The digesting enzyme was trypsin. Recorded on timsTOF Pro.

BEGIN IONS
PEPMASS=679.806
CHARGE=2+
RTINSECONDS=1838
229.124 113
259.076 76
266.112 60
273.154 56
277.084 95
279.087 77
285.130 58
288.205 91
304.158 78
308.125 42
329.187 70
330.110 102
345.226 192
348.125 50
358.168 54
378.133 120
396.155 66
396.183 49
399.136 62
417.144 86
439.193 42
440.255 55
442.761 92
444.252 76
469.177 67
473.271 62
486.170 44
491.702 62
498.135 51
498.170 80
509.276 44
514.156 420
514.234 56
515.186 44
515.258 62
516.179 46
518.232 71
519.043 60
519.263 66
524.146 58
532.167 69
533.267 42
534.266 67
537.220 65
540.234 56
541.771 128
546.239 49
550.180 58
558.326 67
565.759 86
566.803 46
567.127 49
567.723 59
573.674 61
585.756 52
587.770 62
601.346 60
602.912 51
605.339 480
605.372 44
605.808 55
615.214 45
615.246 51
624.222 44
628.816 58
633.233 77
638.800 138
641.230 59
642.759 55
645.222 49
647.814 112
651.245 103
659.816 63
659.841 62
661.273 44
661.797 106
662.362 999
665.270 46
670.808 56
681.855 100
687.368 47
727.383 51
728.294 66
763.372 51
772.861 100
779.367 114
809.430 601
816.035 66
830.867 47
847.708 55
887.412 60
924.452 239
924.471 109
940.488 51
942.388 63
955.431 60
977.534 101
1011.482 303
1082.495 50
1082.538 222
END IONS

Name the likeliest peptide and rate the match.
EM[+15.9949]ASDFGPYGIR
Estimated confidence: secure

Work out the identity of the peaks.
b2-18 = 259.076, b2 = 277.084, y2 = 288.205, b3-18 = 330.110, y3 = 345.226, b3 = 348.125, b4-18 = 417.144, b5-18 = 532.167, y10^2 = 541.771, b5 = 550.180, y5 = 605.339, y6 = 662.362, precursor-18^2 = 670.808, y7 = 809.430, y8 = 924.452, y9 = 1011.482, y10 = 1082.538

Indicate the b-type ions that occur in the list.
b2, b3 and b5.